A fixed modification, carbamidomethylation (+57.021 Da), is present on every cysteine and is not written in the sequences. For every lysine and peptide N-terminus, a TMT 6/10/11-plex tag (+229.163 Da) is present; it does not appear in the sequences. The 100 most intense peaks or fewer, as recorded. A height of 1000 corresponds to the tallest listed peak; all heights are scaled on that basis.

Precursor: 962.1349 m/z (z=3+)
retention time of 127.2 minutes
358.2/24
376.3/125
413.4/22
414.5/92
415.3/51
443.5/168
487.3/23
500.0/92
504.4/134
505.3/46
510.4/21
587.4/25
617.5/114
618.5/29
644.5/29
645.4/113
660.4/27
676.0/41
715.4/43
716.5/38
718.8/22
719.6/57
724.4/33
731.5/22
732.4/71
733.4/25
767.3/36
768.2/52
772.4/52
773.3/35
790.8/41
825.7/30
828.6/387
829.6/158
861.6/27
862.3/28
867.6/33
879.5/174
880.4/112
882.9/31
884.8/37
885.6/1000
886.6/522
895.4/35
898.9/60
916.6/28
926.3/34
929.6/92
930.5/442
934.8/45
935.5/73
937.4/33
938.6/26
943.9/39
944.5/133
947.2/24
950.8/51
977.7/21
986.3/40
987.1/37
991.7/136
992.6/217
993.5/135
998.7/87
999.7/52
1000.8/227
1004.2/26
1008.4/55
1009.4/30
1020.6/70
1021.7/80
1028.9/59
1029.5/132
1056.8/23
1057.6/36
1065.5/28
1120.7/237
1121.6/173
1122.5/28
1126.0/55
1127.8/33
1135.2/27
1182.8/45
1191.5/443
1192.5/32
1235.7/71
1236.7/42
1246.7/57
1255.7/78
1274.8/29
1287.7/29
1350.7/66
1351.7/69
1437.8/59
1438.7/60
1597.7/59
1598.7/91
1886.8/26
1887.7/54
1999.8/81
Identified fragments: 376.3 (y1) | 504.4 (y2) | 617.5 (y3) | 731.5 (y4) | 828.6 (y5) | 885.6 (y6) | 443.5 (y6^2+) | 998.7 (y7) | 500.0 (y7^2+) | 1127.8 (y8) | 1287.7 (y9) | 644.5 (y9^2+) | 724.4 (y10^2+) | 768.2 (y11^2+) | 825.7 (y12^2+) | 882.9 (y13^2+) | 947.2 (y14^2+) | 645.4 (b4) | 732.4 (b5) | 879.5 (b6) | 992.6 (b7) | 1235.7 (b9) | 1350.7 (b10) | 676.0 (b10^2+) | 1437.8 (b11) | 1597.7 (b12) | 1886.8 (b14) | 1999.8 (b15) | 1000.8 (b15^2+) | 1191.5 (b19^2+) | 487.3 (y2-17) | 867.6 (y6-18) | 861.6 (b6-18) | 991.7 (b15-18^2+) | 1120.7 (y17^2+ or b8) | 505.3 (y2 13C) | 618.5 (y3 13C) | 733.4 (b5 13C) | 829.6 (y5 13C) | 880.4 (b6 13C) | 886.6 (y6 13C) | 993.5 (b7 13C) | 999.7 (y7 13C) | 1236.7 (b9 13C) | 1351.7 (b10 13C) | 1438.7 (b11 13C)
Top hit: QTGESFLQDDSCCEIGPNLQK (high, 99%)
PTMs: only the fixed ones | Formula: C115[13C]8H196N30[15N]2O43S2 | Calculated monoisotopic mass: 2883.3785 Da | Error: +1.5 ppm | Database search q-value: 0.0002 | Source protein: Probable JmjC domain-containing histone demethylation protein 2C (JMJD1C, Q15652) | Location: 1710-1730 | Organism: Homo sapiens

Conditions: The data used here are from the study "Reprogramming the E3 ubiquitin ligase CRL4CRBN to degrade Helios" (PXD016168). Biological source: Homo sapiens. Sample conditions: run type: fraction series; strain: Jurkat; material: cells; health: T-cell acute lymphoblastic leukemia cell line; time: 4 hours; tmt channels: vehicle (DMSO) x3, ALV1 1 µM, ALV2 1 µM; fraction: 15. The peptides result from digestion with trypsin. Spectra from Orbitrap Fusion Lumos, fragmentation method CID. Fragments were measured at unit resolution, so match them within 0.5 m/z.